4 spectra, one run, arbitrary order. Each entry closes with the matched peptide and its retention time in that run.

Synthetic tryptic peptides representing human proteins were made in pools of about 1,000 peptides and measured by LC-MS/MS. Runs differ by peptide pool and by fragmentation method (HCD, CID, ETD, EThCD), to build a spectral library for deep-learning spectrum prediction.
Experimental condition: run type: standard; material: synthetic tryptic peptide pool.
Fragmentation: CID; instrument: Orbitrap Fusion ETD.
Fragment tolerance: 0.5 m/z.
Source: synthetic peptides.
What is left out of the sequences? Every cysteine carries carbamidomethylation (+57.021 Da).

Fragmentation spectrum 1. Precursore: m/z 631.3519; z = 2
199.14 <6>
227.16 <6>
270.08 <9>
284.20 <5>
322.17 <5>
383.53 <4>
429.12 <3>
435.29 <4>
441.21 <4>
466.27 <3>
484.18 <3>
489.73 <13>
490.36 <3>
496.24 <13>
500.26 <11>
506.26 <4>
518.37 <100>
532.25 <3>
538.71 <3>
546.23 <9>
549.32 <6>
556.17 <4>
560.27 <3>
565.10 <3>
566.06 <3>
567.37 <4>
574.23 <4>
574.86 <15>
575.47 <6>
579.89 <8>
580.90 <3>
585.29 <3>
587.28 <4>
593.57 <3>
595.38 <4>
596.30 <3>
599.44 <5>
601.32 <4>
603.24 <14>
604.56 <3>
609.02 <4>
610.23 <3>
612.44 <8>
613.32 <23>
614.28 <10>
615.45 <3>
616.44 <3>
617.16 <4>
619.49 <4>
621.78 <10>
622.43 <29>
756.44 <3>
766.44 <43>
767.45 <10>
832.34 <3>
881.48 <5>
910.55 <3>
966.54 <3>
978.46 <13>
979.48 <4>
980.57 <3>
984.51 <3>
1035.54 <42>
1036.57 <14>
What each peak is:
322.17	y2
435.29	y3
506.26	y4
766.44	y6
881.48	y7
441.21	y7^2
978.46	y8
489.73	y8^2
1035.54	y9
518.37	y9^2
574.86	y10^2
227.16	b2
284.20	b3
496.24	b5
756.44	b7
199.14	a2
622.43	prec-18^2
767.45	y6+i
979.48	y8+i
1036.57	y9+i
Interpretation: LLGPDPYALFR
Certainty: 0.99
RT (min): 48.8

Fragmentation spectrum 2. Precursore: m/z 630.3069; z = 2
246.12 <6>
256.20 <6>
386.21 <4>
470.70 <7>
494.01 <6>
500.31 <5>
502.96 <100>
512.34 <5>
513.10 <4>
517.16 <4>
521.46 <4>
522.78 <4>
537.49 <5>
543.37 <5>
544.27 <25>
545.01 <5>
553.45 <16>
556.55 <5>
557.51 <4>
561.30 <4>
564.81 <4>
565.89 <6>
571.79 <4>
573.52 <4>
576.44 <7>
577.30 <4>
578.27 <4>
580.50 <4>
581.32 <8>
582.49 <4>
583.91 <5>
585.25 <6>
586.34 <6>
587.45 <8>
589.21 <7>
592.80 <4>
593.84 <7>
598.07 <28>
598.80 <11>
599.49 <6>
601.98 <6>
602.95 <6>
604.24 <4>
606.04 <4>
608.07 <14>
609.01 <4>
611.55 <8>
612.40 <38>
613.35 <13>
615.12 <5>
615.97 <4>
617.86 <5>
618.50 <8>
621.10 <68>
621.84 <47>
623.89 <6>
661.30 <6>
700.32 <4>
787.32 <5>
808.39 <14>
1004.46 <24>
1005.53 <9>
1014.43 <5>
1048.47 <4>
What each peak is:
246.12	y2
604.24	y5
661.30	y6
808.39	y7
1004.46	y9
553.45	y10^2
256.20	b3
1014.43	b10
544.27	y10-18^2
581.32	b6-18
502.96	y9^2 or y4
621.10	prec-18^2
1005.53	y9+i
Interpretation: GPTPVM(+15.99)GTQEAR
Certainty: 0.99
RT (min): 14.1

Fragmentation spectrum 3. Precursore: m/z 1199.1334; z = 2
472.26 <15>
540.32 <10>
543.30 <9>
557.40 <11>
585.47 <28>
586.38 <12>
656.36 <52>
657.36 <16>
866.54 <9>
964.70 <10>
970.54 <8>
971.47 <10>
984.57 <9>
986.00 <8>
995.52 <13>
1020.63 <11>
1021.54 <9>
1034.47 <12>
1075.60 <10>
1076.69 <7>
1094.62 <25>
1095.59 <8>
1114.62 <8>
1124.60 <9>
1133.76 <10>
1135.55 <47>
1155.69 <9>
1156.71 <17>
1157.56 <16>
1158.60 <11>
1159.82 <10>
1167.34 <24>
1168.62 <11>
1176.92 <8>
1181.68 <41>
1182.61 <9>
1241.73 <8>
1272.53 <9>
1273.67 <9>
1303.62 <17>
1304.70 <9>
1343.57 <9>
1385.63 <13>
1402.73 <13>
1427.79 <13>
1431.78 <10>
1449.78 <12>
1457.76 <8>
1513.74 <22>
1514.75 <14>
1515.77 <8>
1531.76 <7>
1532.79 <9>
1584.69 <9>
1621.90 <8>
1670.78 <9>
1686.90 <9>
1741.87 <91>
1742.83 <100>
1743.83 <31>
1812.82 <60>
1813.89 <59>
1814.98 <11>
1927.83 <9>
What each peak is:
970.54	y9
1156.71	y10
1303.62	y11
1402.73	y12
1531.76	y13
1741.87	y15
1812.82	y16
472.26	b4
866.54	b8
995.52	b9
1094.62	b10
1241.73	b11
1427.79	b12
1670.78	b14
1927.83	b17
1385.63	y12-17
557.40	a5
585.47	y5 or b5
656.36	y6 or b6
1124.60	y20-18^2 or b20-18^2
1133.76	y20^2 or b20^2
1513.74	y13-18 or a13
1095.59	b10+i
1304.70	y11+i
1532.79	y13+i
1742.83	y15+i
1813.89	y16+i
Interpretation: MVQLIAPLEVM(+15.99)WNEAADLKPL
Certainty: 0.99
RT (min): 58.8

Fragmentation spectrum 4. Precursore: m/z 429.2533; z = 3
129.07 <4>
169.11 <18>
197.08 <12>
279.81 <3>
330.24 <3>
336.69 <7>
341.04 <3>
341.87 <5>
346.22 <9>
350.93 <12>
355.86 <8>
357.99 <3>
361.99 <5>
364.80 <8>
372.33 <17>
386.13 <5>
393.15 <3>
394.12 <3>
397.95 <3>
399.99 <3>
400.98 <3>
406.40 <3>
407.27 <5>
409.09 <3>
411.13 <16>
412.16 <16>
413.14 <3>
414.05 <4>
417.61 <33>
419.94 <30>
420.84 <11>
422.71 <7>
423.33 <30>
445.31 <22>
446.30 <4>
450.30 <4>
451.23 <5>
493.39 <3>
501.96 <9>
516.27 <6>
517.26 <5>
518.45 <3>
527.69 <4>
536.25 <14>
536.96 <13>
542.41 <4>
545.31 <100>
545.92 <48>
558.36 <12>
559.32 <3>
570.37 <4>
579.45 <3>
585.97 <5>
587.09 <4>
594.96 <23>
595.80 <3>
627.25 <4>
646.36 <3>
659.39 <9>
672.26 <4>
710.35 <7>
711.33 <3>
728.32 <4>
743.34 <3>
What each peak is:
346.22	y3
445.31	y4
558.36	y5
659.39	y6
330.24	y6^2
422.71	y8^2
451.23	y9^2
501.96	y10^2
545.31	y11^2
594.96	y12^2
197.08	b2
627.25	b7
728.32	b8
364.80	b8^2
570.37	b12^2
536.25	y11-18^2
710.35	b8-18
355.86	b8-18^2
169.11	a2
446.30	y4+i
559.32	y5+i
Interpretation: PVSTGGQTLVAKK
Certainty: 0.99
RT (min): 15.9